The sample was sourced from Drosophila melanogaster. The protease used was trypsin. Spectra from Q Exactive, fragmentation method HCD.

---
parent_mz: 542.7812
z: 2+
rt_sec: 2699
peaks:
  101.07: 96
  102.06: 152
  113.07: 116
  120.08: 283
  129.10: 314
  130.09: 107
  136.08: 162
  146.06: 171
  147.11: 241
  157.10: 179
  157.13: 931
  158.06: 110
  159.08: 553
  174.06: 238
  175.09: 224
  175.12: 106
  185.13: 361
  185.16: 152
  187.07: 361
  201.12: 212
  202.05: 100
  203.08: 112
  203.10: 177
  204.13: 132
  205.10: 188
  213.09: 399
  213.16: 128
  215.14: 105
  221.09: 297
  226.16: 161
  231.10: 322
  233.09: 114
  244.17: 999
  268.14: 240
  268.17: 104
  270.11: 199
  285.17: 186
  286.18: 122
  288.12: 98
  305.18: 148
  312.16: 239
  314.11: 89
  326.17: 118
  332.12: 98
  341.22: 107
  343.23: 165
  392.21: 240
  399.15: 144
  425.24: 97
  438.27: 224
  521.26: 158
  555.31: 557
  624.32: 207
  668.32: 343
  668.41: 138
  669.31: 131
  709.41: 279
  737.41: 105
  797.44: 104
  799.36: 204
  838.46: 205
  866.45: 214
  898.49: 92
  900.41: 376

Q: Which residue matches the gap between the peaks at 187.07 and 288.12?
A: The residue matching the gap of 101.05 is threonine (T), residue mass 101.05.

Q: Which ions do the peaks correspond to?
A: y1 147.11, y2 244.17, y3 343.23, y5 555.31, y7 797.44, y8 898.49, b2 187.07, b3 288.12, y1-H2O 129.10, y1-NH3 130.09, y2-H2O 226.16, b3-H2O 270.11, b4-H2O 399.15, a2 159.08, int PDV 312.16, int LPD 326.17, E immonium 102.06

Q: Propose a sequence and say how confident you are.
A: DATELPDVPK, 99%

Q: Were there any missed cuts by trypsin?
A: Zero.

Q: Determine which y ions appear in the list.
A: y1, y2, y3, y5, y7 and y8.

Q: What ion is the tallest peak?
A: Peak at m/z 244.17, assigned y2: the last 2 residues (PK), charge 1+.

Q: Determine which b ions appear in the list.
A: b2 and b3.